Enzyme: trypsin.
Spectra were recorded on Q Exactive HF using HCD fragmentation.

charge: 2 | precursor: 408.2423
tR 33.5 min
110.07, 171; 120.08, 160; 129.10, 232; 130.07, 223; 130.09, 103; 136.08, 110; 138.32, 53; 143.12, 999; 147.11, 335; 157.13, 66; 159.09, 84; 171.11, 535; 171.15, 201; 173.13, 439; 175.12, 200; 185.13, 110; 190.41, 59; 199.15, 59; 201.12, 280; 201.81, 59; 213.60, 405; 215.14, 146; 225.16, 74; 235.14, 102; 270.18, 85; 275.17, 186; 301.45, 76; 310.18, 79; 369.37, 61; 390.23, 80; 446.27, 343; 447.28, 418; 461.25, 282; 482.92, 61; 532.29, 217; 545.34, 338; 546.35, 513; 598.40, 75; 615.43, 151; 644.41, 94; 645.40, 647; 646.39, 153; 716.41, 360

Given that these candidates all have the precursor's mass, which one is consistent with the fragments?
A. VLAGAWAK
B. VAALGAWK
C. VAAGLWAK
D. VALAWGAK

D: VALAWGAK.

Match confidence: confident
Peak annotations: 129.10 is y1-H2O, 130.09 is y1-NH3, 143.12 is a2, 147.11 is y1, 159.09 is imm. W, 171.11 is b2, 201.12 is y2-NH3, 275.17 is y3, 461.25 is y4, 532.29 is y5, 716.41 is y7